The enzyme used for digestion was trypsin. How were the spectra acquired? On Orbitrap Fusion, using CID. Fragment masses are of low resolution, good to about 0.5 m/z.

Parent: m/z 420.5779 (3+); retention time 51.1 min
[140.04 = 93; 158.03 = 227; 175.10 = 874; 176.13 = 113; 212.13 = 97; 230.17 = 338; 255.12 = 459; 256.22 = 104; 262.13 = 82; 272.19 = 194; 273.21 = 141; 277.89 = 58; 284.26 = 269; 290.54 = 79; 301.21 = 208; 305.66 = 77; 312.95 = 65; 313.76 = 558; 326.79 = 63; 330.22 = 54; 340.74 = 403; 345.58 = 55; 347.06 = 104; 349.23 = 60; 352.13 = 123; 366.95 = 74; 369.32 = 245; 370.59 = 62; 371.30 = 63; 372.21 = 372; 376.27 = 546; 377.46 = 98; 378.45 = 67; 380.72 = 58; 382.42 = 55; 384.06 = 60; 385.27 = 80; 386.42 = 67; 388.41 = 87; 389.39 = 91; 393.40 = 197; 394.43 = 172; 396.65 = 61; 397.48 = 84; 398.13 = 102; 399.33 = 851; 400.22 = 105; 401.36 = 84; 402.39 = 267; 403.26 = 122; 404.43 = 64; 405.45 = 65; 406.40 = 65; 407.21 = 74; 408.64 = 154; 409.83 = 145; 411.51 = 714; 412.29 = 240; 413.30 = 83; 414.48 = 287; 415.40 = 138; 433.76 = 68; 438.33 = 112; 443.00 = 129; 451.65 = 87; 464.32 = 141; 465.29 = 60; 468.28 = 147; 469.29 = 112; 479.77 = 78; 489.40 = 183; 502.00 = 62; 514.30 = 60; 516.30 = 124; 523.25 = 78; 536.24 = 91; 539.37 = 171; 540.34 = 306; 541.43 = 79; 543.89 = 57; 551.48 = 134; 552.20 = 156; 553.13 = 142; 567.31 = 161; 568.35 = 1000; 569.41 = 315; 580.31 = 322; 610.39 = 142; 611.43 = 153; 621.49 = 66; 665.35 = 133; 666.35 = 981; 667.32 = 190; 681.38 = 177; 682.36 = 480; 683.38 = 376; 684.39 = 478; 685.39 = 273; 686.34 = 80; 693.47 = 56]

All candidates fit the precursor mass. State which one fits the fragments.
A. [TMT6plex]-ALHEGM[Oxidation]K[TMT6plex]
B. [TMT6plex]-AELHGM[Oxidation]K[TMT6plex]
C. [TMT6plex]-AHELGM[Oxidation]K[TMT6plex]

Option: C; peptide: [TMT6plex]-AHELGM[Oxidation]K[TMT6plex].

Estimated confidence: 0.95
Labelled peaks: [(284.26, "b3++"), (301.21, "b1"), (340.74, "b4++"), (369.32, "b5++"), (376.27, "y1"), (377.46, "y1 iso1"), (411.51, "y5++"), (438.33, "b2"), (443.00, "b6++"), (523.25, "y2"), (539.37, "a3"), (567.31, "b3"), (580.31, "y3"), (693.47, "y4")]